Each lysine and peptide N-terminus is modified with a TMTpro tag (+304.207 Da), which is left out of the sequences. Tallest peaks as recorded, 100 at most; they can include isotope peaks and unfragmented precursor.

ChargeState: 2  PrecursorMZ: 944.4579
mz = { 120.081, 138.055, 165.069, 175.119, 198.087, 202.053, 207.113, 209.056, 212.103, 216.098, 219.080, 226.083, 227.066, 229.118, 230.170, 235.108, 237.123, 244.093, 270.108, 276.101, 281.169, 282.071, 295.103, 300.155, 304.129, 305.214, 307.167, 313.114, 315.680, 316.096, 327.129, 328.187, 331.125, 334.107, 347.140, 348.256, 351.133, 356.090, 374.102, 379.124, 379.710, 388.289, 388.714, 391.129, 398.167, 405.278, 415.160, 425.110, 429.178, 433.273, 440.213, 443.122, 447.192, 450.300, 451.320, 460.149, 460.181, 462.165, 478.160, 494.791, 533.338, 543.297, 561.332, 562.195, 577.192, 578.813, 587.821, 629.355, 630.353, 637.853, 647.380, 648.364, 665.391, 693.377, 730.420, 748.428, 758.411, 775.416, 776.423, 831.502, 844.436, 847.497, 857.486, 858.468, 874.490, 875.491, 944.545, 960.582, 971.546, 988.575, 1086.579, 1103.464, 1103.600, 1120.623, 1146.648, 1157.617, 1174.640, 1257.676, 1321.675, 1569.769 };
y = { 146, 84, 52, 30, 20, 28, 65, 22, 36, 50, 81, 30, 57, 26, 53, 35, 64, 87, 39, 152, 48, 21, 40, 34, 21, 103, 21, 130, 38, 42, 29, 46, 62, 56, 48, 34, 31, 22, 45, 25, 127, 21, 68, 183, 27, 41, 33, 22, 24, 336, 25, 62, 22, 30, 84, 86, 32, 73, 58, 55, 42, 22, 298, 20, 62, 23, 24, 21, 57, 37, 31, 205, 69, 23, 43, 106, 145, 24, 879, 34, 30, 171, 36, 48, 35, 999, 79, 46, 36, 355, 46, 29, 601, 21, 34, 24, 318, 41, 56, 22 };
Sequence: QQSQVLDAM[Oxidation]QDSFA
Conf.: 99%
Mods: oxidation on M9; Elemental formula: C73[13C]7H127N19[15N]2O29S; Mass error: +0.4 ppm; Intensity explained: 75%; Bonds covered: 10 of 13; Order not fixed by the main ion series: Q10-S12, F13-A14
Peak identities:
120.081  imm(F)
198.087  QS-H2O internal
207.113  SF-CO internal
216.098  QS internal
219.080  AM[Oxidation] internal
229.118  LD internal
235.108  SF internal
237.123  y2
244.093  QD internal
276.101  M[Oxidation]Q internal
300.155  LDA internal
305.214  cleaved tag
313.114  QDS-H2O internal
328.187  VLD internal
331.125  QDS internal
334.107  DAM[Oxidation] internal
347.140  AM[Oxidation]Q internal
391.129  M[Oxidation]QD internal
405.278  a1
433.273  b1
447.192  LDAM[Oxidation] internal
462.165  DAM[Oxidation]Q internal
478.160  M[Oxidation]QDS internal
533.338  a2
561.332  b2
630.353  b3-H2O
648.364  b3
748.428  a4
758.411  b4-H2O
776.423  b4
847.497  a5
857.486  b5-H2O
858.468  b5-NH3
875.491  b5
960.582  a6
971.546  b6-NH3
988.575  b6
1086.579  b7-NH3
1103.600  b7
1146.648  a8
1157.617  b8-NH3
1174.640  b8
1257.676  b9-CH4SO
1321.675  b9

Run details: The sample comes from Mus musculus. Sample details: strain: C57BL/6J; genotype: wild type; mixed in run: ages 6, 15, 24 and 30 months. Protein digestion was performed with trypsin. Measurements were performed with Orbitrap Fusion Lumos as the instrument.